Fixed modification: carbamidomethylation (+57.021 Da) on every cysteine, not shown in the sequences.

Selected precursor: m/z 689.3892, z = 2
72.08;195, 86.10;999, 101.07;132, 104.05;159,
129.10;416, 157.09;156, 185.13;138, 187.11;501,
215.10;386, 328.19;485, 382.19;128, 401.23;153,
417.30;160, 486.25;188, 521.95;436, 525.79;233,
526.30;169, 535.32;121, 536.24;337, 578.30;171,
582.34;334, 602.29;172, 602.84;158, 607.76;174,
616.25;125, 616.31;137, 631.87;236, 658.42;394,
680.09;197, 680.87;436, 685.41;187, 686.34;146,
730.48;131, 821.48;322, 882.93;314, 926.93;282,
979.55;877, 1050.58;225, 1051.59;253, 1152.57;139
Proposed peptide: KSDFEIELLKR
Confidence: 60%
Annotation: 86.10 L/I immonium, 658.42 y5, 680.87 p-NH3 2+

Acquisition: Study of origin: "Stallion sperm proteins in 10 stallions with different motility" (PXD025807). This one is from Equus caballus. Recorded for this sample: material: spermatozoa; method: reversed-phase UHPLC, positive ESI, Q-TOF, auto MS/MS, label-free. Digestion enzyme: trypsin. Fragmentation = CID.